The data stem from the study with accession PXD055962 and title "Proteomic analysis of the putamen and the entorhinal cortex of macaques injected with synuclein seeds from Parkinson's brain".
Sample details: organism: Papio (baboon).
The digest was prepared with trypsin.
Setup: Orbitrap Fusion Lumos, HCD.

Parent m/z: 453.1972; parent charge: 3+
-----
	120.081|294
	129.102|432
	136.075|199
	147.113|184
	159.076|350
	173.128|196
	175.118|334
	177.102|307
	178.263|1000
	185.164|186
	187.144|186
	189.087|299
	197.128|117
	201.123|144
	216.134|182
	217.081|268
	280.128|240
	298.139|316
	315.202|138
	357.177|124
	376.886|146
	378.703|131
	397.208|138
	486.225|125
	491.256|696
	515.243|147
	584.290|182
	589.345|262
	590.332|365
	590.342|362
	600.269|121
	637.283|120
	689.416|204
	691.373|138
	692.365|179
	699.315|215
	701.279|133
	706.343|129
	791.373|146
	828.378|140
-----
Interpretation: DAEDVDLNHC[Propionamide]R, probability 40%
Neutral mass: 1356.570 Da
Peak annotations:
  175.118 y1
  486.225 y3
  600.269 y4
  357.177 y5++
  828.378 y6
  159.076 a2